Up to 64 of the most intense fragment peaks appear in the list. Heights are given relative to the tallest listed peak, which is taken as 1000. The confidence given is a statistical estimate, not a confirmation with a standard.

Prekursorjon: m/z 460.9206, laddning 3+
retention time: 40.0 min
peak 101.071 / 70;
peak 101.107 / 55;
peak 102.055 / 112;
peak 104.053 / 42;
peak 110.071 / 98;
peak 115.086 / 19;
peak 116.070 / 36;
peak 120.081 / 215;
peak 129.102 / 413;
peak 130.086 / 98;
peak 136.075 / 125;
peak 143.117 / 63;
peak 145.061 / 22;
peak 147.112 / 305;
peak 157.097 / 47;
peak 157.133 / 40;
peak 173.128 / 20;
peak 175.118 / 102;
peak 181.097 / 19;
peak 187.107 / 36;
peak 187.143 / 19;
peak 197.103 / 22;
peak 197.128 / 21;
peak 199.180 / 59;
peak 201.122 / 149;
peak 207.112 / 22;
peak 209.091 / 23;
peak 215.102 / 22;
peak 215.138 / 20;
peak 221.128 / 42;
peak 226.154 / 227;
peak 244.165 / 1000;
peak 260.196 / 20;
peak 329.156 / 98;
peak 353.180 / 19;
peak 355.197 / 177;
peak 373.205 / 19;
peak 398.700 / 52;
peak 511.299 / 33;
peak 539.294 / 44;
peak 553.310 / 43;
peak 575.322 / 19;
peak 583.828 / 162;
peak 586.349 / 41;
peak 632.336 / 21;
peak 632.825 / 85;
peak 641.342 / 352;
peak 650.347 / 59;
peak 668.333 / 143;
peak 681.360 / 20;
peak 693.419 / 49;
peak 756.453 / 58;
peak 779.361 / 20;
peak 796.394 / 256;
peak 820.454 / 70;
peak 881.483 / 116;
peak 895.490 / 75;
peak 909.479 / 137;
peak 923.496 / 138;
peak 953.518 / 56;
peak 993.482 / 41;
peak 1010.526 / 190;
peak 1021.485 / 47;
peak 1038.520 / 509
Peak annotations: 244.165 -> y2 | 129.102 -> y1-H2O | 641.342 -> y11 2+ | 147.112 -> y1 | 226.154 -> y2-H2O | 355.197 -> y3-H2O | 583.828 -> y10 2+ | 102.055 -> immonium E | 329.156 -> internal N(+0.98)GR | 130.086 -> y1-NH3 | 632.825 -> y11-NH3 2+ | 101.071 -> immonium Q | 101.107 -> immonium K | 187.107 -> y3 2+ | 215.102 -> b2 | 632.336 -> y11-H2O 2+ | 373.205 -> y3
Likeliest peptide: VN(+0.98)GRPLEQIEPK, high, 99%
PTMs: deamidation on N2
Chemical formula: C60H101N17O20
Mass error: -0.7 ppm
Intensity explained: 48%
Bonds covered: 5 of 11
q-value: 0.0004
Protein: Small ribosomal subunit protein uS9 (RpS16, Q9W237)
Position in protein: 36-47
Residues whose order the peaks leave open: G3-I9

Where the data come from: Origin (species): Drosophila melanogaster. The proteins were cleaved with trypsin. MS/MS on Q Exactive, fragmentation by HCD.